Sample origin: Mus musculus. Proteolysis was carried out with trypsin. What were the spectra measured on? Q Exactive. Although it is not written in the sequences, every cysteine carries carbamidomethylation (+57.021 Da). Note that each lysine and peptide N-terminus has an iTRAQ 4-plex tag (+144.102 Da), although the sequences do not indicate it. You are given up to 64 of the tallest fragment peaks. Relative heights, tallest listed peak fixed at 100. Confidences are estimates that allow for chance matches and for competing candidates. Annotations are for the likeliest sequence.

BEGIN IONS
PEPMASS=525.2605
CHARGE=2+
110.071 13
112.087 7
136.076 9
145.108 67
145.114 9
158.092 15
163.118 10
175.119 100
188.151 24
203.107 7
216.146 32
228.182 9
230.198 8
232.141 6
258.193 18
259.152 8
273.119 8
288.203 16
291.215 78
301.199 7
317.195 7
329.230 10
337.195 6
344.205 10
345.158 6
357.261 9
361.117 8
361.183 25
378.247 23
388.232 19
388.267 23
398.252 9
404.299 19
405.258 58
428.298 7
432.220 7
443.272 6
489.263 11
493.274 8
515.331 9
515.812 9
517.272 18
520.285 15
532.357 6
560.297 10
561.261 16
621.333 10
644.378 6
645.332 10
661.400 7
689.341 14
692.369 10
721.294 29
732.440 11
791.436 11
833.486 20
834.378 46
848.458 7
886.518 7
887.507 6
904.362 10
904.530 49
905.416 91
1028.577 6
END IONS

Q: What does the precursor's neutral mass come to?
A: The m/z less the proton mass (1.00728), all multiplied by 2, is 1048.506 Da.

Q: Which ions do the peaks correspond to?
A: 175.119 (y1 +R); 361.183 (y3 +AD); 561.261 (y5 +AE); 721.294 (y6 +C); 834.378 (y7 +L); 216.146 (b1 +A); 329.230 (b2 +L); 489.263 (b3 +C); 560.297 (b4 +A); 689.341 (b5 +E); 158.092 (y1-NH3); 273.119 (y2-NH3); 188.151 (a1); 345.158 (internal-LCA); 361.117 (internal-CAE); 112.087 (imm(R-NH3)); 145.108 (tag ion)

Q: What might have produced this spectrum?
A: ALCAEADR
Confidence in the match: firm
Next best: none close

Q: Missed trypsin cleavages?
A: None present.

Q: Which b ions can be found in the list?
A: b1, b2, b3, b4 and b5.